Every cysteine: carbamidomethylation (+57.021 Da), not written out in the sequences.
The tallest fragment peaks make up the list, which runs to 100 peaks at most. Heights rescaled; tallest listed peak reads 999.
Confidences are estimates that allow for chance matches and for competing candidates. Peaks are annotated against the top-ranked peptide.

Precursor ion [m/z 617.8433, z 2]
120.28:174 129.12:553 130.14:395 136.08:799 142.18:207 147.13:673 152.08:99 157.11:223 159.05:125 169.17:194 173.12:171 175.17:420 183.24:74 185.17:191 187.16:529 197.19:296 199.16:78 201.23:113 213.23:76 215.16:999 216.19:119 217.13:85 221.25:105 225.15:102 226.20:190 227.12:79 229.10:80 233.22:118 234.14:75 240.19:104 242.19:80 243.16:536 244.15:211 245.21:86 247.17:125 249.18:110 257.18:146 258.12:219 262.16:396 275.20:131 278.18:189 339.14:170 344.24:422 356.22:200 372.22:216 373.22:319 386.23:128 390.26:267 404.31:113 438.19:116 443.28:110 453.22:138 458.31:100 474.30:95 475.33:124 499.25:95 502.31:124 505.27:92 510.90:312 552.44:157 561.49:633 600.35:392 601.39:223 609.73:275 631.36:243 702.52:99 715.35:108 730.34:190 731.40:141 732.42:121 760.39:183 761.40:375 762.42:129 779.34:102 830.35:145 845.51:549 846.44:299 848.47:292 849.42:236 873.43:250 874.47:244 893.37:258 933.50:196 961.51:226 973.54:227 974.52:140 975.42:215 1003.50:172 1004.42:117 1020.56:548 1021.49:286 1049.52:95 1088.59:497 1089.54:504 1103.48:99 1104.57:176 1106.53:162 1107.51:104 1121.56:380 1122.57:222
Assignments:
m/z 147.13: y1
m/z 262.16: y2
m/z 390.26: y3
m/z 505.27: y4
m/z 760.39: y6
m/z 873.43: y7
m/z 1020.56: y8
m/z 510.90: y8++
m/z 1121.56: y9
m/z 561.49: y9++
m/z 215.16: b2
m/z 475.33: b4
m/z 631.36: b5
m/z 845.51: b7
m/z 973.54: b8
m/z 1088.59: b9
m/z 129.12: y1-H2O
m/z 373.22: y3-NH3
m/z 1003.50: y8-NH3
m/z 1104.57: y9-NH3
m/z 197.19: b2-H2O
m/z 344.24: b3-H2O
m/z 187.16: a2
m/z 846.44: b7 13C
m/z 974.52: b8 13C
m/z 1004.42: y8-NH3 13C
m/z 1021.49: y8 13C
m/z 1122.57: y9 13C
Candidate: LTFLRVDQDK, almost certain, 99%
Mods: none
Monoisotopic mass: 1233.6717 Da
Error: +0.3 ppm
Protein match: SPARC-related modular calcium-binding protein 2 (SMOC2, Q9H3U7)
Precursor neutral mass: 1233.672 Da

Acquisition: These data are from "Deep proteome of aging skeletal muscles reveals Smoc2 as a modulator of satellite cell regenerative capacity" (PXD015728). The sample originates from Homo sapiens. Digest: trypsin. The instrument was Orbitrap Fusion Lumos. Fragments were measured at unit resolution, so match them within 0.5 m/z.